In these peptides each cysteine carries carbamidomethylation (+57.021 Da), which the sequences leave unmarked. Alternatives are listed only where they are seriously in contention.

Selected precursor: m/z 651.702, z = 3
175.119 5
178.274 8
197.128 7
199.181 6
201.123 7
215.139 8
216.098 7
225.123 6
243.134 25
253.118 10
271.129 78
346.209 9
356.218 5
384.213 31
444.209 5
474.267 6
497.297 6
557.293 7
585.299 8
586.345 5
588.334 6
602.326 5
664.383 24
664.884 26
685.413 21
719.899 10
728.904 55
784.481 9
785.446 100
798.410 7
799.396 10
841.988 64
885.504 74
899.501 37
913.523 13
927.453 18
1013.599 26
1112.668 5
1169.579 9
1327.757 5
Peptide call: [+42.0106]-LDIIETNVKPSILEAQK
Confidence in the match: more likely than not
Also possible: nothing close
Annotation: y14(2+) at 785.446, b2 at 271.129, y8 at 885.504, y15(2+) at 841.988, y13(2+) at 728.904, y16(2+) at 899.501, b3 at 384.213, y9 at 1013.599, y12(2+) iso1 at 664.884, a2 at 243.134, y12(2+) at 664.383, y13-H2O(2+) at 719.899, b2-H2O at 253.118, y3 at 346.209, int TN at 216.098, int SI at 201.123, y5 at 588.334, b4 at 497.297, y10 at 1112.668, a3 at 356.218, int ETNV at 444.209, y12 at 1327.757

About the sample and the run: Digestion protease: trypsin. Which instrument? Orbitrap Fusion Lumos.